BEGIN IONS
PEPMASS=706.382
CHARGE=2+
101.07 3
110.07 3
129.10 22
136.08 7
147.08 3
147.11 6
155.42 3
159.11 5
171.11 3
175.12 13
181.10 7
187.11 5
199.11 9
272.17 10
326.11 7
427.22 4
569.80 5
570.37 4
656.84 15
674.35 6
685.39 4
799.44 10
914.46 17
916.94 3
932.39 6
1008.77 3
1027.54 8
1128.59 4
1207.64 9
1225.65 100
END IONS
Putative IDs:
* VSPTIDNDGKLPR (confident, 99%)
Modified residues: none | Formula: C60H102N18O21 | Bond coverage: 10 of 12 | Taxon: Arabidopsis thaliana | Neutral mass: 1410.749 Da | Residues whose order the peaks leave open: G9-L11
Peak annotations:
* 175.12 = y1
* 272.17 = y2
* 570.37 = y5
* 685.39 = y6
* 799.44 = y7
* 914.46 = y8
* 1027.54 = y9
* 1128.59 = y10
* 1225.65 = y11
* 656.84 = y12++
* 187.11 = b2
* 1207.64 = y11-H2O
* 159.11 = a2
* 171.11 = int(PT-CO)
* 181.10 = int(PT-H2O)
* 199.11 = int(PT)

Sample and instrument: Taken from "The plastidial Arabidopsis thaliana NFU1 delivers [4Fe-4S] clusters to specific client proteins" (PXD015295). Source organism: Arabidopsis thaliana. Sample conditions: material: seedlings; time: 14 days; extract: anti-GFP co-immunoprecipitate. Proteins were proteolysed with trypsin. Spectra were acquired on Q Exactive. These are deconvoluted peaks, so an ion of higher charge, the precursor included, can appear at its 1+ m/z.